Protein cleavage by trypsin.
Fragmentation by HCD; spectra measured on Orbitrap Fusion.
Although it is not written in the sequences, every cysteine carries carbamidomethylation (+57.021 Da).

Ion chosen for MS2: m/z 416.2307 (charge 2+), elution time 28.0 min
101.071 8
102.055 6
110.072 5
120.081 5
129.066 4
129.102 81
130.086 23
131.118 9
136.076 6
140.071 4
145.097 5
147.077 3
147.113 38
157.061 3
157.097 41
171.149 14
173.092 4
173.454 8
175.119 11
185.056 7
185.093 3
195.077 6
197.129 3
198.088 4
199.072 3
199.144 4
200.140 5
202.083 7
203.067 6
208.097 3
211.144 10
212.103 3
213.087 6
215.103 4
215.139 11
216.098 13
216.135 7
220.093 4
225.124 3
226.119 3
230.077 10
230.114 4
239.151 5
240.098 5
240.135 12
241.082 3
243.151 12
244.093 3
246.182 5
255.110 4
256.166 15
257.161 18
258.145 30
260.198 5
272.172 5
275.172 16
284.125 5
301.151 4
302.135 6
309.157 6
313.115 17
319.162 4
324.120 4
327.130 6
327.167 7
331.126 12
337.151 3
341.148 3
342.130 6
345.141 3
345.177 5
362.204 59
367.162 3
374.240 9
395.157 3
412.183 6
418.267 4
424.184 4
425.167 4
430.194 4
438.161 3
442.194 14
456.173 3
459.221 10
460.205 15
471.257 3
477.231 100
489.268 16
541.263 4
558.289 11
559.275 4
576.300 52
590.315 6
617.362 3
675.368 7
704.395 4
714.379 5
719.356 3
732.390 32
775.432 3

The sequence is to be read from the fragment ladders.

The precursor is at m/z 416.2307, its charge is 2+, and its neutral mass is 830.447 Da.

y series read C-terminus first; origin at water plus a proton (19.018):
y1 147.113: +128.095 = K
y2 275.172: +128.059 = Q
y3 362.204: +87.032 = S
y4 477.231: +115.027 = D
y5 576.300: +99.069 = V
y6 675.368: +99.068 = V
y7 732.390: +57.022 = G
From the last y ion to the intact peptide (MH+): 99.06 = V

b series, read from the N-terminus, beginning at a proton (1.007):
b(n) 157.097: +156.090 = a gap that may be R, or G + V (this step gives no order)
b(n) 256.166: +99.069 = V

For the matched peptide, VGVVDSQK, the calculated mass is 830.450 Da.

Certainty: 0.99
Peaks accounted for: 101.071 (immonium Q), 129.102 (a2), 130.086 (y1-NH3), 147.113 (y1), 157.097 (b2), 171.149 (int. VV-CO), 185.056 (int. DS-H2O), 198.088 (int. SQ-H2O), 199.144 (int. VV), 203.067 (int. DS), 215.103 (int. VD), 216.098 (int. SQ), 230.114 (y4-H2O^2+), 256.166 (b3), 257.161 (y2-H2O), 258.145 (y2-NH3), 275.172 (y2), 284.125 (int. VDS-H2O), 302.135 (int. VDS), 313.115 (int. DSQ-H2O), 331.126 (int. DSQ), 345.177 (y3-NH3), 362.204 (y3), 430.194 (int. VDSQ), 459.221 (y4-H2O), 460.205 (y4-NH3), 477.231 (y4), 558.289 (y5-H2O), 559.275 (y5-NH3), 576.300 (y5), 675.368 (y6), 714.379 (y7-H2O), 732.390 (y7)